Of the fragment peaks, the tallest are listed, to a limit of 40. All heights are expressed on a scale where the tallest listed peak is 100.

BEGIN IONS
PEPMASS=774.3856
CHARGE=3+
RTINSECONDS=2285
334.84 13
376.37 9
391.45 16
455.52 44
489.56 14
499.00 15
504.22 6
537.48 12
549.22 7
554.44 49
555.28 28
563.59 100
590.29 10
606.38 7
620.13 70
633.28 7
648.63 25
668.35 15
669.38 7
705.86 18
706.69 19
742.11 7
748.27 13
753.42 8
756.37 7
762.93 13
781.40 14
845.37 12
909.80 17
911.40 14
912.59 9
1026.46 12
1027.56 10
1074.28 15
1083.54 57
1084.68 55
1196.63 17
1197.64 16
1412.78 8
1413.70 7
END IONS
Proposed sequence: (+229.16)-TSHLLQSEIGDYDETLDR
Posterior probability: 99%
Runners-up: nothing close
Modified residues: a TMT 6/10/11-plex tag on the N-terminus | Formula: C96[13C]4H158N25[15N]O37 | Calculated monoisotopic mass: 2320.1386 Da | Mass error: -1.6 ppm | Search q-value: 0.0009 | Protein's organism: Homo sapiens | Neutral mass: 2320.135 Da | Cleavage: one end was not made by the enzyme | Residues the ladder does not order: T1-L4, T15-D17
Interpreted peaks: 504.22: y4; 633.28: y5; 748.27: y6; 911.40: y7; 1026.46: y8; 1083.54: y9; 1196.63: y10; 1412.78: y12; 706.69: y12++; 668.35: b4; 334.84: b4++; 781.40: b5; 391.45: b5++; 455.52: b6++; 499.00: b7++; 563.59: b8++; 620.13: b9++; 648.63: b10++; 705.86: b11++; 845.37: b13++; 1074.28: b17++; 554.44: b8-H2O++; 753.42: a5; 909.80: b14++ or b6; 669.38: b4 isotope; 912.59: y7 isotope; 1197.64: y10 isotope; 1413.70: y12 isotope

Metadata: Organism: Homo sapiens. The sample: material: cells (streptavidin-enriched proximity-labeled proteins); genotype: doxycycline-inducible AT1R-APEX overexpression; extract: biotin-streptavidin enrichment; method: TMT multiplexed labeling, Orbitrap. Cleaved with trypsin. MS/MS fragmentation: CID. MS2 resolution: low (0.5 m/z tolerance).